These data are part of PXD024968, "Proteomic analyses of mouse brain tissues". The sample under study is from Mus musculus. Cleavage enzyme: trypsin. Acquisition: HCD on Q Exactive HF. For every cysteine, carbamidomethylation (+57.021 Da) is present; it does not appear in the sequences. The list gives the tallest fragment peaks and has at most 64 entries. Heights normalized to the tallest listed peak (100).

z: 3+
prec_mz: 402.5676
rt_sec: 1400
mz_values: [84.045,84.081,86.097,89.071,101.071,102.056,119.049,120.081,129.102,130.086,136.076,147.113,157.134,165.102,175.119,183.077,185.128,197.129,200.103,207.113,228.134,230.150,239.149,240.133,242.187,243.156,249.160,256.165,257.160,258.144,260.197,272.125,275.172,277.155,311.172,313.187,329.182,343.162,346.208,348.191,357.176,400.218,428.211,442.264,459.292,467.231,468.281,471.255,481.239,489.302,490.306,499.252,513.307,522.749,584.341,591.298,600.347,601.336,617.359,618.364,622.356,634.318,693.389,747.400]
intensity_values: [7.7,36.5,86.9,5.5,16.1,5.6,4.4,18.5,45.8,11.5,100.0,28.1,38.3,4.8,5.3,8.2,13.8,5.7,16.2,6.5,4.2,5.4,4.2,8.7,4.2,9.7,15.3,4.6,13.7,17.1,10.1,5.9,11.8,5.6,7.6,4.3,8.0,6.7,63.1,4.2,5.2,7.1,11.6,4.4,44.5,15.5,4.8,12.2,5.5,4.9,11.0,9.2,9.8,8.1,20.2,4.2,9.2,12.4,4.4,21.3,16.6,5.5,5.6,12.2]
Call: IKEAAAYIAQK (0.99)
Mods: none | Elemental formula: C55H92N14O16 | Error: -0.5 ppm | Species: Mus musculus | Stretches of unproven order: I1-K2, E3-A4
Fragment annotation: 84.045: imm(E-18); 84.081: imm(K-17); 86.097: imm(L/I); 101.071: imm(Q); 102.056: imm(E); 129.102: y1-18; 130.086: y1-17; 136.076: imm(Y); 147.113: y1; 200.103: int AQ; 230.150: y4^2; 242.187: b2; 249.160: int YI-28; 257.160: y2-18; 258.144: y2-17; 272.125: int EAA; 275.172: y2; 277.155: int YI; 329.182: y3-17; 343.162: int EAAA; 346.208: y3; 348.191: int AYI; 400.218: int KEAA; 442.264: b4; 459.292: y4; 513.307: b5; 584.341: b6; 622.356: y5; 693.389: y6; 747.400: b7
Likely also present: ALQASALK [z=2] - 185.128: b2; 260.197: y2; 313.187: b3; 471.255: b5; 489.302: y5; 617.359: y6